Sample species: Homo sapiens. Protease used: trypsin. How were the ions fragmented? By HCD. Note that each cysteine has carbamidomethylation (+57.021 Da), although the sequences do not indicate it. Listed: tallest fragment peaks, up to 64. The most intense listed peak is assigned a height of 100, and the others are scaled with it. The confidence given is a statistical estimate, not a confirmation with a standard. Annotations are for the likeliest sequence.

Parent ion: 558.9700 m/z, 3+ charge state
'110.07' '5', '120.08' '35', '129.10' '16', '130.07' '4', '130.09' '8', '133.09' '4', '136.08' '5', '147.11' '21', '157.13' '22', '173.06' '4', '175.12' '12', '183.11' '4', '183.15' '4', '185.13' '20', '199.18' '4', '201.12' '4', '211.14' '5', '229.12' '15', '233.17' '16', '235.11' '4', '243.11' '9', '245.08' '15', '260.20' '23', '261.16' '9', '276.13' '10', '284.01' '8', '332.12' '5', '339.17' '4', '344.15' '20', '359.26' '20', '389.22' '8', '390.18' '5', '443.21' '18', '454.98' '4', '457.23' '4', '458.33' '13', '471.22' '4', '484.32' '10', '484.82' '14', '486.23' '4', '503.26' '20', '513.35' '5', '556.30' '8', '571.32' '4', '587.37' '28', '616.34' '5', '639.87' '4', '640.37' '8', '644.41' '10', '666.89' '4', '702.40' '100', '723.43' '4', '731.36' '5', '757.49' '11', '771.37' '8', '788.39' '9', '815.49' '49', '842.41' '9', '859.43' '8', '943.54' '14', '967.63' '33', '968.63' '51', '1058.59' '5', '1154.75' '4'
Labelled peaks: y1 +K = 147.11 | y2 +L = 260.20 | y3 +V = 359.26 | y4 +V = 458.33 | y5 +E = 587.37 | y6 +D = 702.40 | y7 +L = 815.49 | y9 +GA = 943.54 | b2 +IF = 261.16 | b3 +Q = 389.22 | b4 +N = 503.26 | b5 +L = 616.34 | b6 +D = 731.36 | b7 +G = 788.39 | b8 +A = 859.43 | y1-H2O = 129.10 | y1-NH3 = 130.09 | b4-NH3 = 486.23 | b7-NH3 = 771.37 | a2 = 233.17 | int(AL-CO) = 157.13 | int(DG) = 173.06 | int(AL) = 185.13 | int(LD-CO) = 201.12 | int(LD) = 229.12 | int(QN) = 243.11 | int(DE) = 245.08 | int(FQ) = 276.13 | int(DEV) = 344.15 | int(FQN) = 390.18 | int(DEVV) = 443.21 | int(LDEV) = 457.23 | int(QNLD) = 471.22 | imm(F) = 120.08
Peptide call: IFQNLDGALDEVVLK at M+1 [90%]
Molecular formula: C76H124N18O24; Bonds covered: 13 of 14; Protein match: Procollagen-lysine,2-oxoglutarate 5-dioxygenase 1 (PLOD1, Q02809); Position in protein: 206-220; Organism: Homo sapiens; Observed mass: 1673.888 Da (M+1 peak); Order not fixed by the main ion series: I1-F2